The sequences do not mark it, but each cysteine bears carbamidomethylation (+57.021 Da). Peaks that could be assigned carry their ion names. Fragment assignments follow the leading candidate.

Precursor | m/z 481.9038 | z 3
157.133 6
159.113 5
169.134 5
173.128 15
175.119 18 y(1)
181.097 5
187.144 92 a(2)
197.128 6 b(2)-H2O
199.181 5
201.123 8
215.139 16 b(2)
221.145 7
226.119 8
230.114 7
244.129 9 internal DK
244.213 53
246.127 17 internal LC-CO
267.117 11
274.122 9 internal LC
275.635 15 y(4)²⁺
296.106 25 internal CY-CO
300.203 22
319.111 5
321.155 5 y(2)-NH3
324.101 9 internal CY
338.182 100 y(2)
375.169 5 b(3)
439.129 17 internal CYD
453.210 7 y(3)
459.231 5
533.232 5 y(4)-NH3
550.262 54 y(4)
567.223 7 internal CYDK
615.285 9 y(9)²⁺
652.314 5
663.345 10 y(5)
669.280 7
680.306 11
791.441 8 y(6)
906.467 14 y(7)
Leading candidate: TLCYDKIPDYR
Assignment confidence: 0.99
Molecular formula: C64H98N16O20S
Error: +2.2 ppm
Intensity explained: 71%
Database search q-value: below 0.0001
Source protein: Uncharacterized protein (EHI_070680, C4M5S0)
Residues whose order the peaks leave open: T1-L2

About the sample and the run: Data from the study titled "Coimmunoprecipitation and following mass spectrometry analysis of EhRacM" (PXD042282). Sample species: Entamoeba histolytica HM-1:IMSS. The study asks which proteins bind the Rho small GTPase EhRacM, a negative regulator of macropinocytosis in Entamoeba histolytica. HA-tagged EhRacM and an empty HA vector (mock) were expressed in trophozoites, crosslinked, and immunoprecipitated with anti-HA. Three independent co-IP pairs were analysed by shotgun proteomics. Sample conditions: strain: HM-1:IMSS; material: trophozoites; genotype: empty vector (pEhEx-HA mock); treatment: DSP crosslinking; medium: BIS medium; extract: anti-HA co-immunoprecipitation eluate. Enzyme used for proteolysis: trypsin. MS used: Orbitrap Fusion Lumos.